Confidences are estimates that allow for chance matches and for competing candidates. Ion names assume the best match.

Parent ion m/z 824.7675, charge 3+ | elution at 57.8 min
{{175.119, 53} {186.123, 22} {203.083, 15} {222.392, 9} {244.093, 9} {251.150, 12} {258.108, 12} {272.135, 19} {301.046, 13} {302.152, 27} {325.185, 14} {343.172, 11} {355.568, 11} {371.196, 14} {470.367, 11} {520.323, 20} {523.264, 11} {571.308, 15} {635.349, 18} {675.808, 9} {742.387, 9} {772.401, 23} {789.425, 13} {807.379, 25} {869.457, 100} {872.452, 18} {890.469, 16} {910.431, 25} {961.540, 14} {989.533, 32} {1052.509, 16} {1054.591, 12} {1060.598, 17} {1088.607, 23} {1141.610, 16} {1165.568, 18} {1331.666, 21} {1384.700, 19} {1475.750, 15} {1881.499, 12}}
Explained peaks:
175.119	y1 +R
520.323	y4 +VVF
635.349	y5 +D
772.401	y6 +H
869.457	y7 +P
1054.591	y9 +GK
1141.610	y10 +S
571.308	y10²⁺
1384.700	y12 +QD
742.387	y13²⁺ +V
789.425	b7
890.469	b8 +T
989.533	b9 +V
1088.607	b10 +V
1475.750	b14
872.452	b8-H2O
961.540	a9
186.123	GK internal
244.093	QD internal
Putative peptide: RLGELGYTVVQDSGKPHDVVFR (99%)
Formula: C110H174N32O33
Theoretical neutral mass: 2471.2921 Da
Matched intensity: 58%
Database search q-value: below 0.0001
Source protein: HEAT repeat domain-containing protein (NITMOv2_0196, A0A0K2G6N6)
Taxon: Nitrospira moscoviensis

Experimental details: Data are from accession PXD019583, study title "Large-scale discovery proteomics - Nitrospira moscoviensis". Species of origin: Nitrospira moscoviensis. Conditions of this sample: run type: fraction series; strain: M-1; genome: NZ_CP011801.1; material: cells; medium: NOB mineral salts medium with nitrite; setting: membrane bioreactor, steady state; extract: soluble protein fraction, high pH reversed-phase fractionated; fraction: high pH fraction 6. Digest: trypsin. Acquisition instrument: Q Exactive.